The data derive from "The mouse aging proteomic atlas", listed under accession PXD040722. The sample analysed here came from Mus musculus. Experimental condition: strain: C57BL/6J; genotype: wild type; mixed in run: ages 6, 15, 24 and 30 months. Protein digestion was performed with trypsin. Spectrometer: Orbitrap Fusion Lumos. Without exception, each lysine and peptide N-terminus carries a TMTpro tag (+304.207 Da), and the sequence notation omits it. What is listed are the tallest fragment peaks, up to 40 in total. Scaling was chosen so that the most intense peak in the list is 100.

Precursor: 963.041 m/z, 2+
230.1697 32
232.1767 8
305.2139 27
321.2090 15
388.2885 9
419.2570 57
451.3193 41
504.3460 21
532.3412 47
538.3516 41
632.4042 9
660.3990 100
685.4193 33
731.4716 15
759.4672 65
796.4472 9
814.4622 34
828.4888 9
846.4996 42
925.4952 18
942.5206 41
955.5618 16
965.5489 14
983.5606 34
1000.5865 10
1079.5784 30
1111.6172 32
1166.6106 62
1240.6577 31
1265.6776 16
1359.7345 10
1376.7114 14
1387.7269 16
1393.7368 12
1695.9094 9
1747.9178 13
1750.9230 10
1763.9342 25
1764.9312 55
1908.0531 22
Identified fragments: 305.2139 is intact tag, 419.2570 is b1, 451.3193 is y1, 504.3460 is a2, 532.3412 is b2, 538.3516 is y2, 632.4042 is a3, 660.3990 is b3, 685.4193 is y3, 731.4716 is a4, 759.4672 is b4, 796.4472 is y4-H2O, 814.4622 is y4, 828.4888 is b5-H2O, 846.4996 is b5, 925.4952 is y5-NH3, 942.5206 is y5, 955.5618 is a6, 965.5489 is b6-H2O, 983.5606 is b6, 1079.5784 is y6, 1111.6172 is b7, 1166.6106 is y7, 1240.6577 is b8, 1265.6776 is y8, 1359.7345 is a9, 1376.7114 is y9-NH3, 1387.7269 is b9, 1393.7368 is y9
Top hit: NIQVSHQEFSK
Confidence: 0.99
Modified residues: only the fixed ones | Chemical formula: C73[13C]14H139N19[15N]4O25 | Cleavages seen: 10 of 10 | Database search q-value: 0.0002 | Species: Mus musculus | Observed mass: 1924.067 Da | Order not shown by the fragments: none